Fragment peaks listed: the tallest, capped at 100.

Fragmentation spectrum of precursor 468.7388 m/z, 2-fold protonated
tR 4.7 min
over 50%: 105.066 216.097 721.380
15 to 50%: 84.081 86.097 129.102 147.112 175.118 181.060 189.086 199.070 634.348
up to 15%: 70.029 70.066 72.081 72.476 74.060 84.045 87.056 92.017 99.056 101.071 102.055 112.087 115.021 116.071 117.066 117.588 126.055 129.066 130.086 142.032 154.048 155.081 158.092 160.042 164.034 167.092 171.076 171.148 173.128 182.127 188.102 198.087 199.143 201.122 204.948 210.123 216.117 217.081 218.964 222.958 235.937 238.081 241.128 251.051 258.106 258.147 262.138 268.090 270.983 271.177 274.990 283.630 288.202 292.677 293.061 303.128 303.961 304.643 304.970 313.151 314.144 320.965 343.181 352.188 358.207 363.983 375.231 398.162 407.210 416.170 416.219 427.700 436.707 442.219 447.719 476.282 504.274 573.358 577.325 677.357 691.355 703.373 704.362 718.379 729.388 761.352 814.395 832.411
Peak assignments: y1 +R (175.12); y2 +L (288.20); y3 +S (375.23); y4 +T (476.28); y5 +T (577.33); y6 +G (634.35); y7 +S (721.38); b2 +SQ (216.10); b3 +S (303.13); y1-NH3 (158.09); y2-NH3 (271.18); y3-NH3 (358.21); y7-H2O (703.37); y7-H2O++ (352.19); y8-NH3 (832.41); y8-H2O++ (416.22); b2-H2O (198.09); b2-NH3 (199.07); a2 (188.10); T immonium (74.06); Q-NH3 immonium (84.05); L/I immonium (86.10); Q immonium (101.07); R-NH3 immonium (112.09)
What it could be:
1. SQSGTTSLR, secure, 99%
Elemental formula: C36H65N13O16
Calculated monoisotopic mass: 935.4672 Da
Explained intensity: 39%
Species: Nitrospira moscoviensis
Measured neutral mass: 935.463 Da
Stretches of unproven order: S1-Q2

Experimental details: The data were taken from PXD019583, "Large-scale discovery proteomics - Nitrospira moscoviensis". The sample material stems from Nitrospira moscoviensis. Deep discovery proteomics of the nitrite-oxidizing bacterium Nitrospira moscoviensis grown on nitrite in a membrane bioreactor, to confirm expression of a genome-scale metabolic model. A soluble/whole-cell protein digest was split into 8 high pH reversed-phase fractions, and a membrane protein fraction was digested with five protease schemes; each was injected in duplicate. Sample conditions: run type: fraction series; strain: M-1; genome: NZ_CP011801.1; material: cells; medium: NOB mineral salts medium with nitrite; setting: membrane bioreactor, steady state; extract: soluble protein fraction, high pH reversed-phase fractionated; fraction: high pH fraction 1. The peptides result from digestion with trypsin. Instrument used: Q Exactive.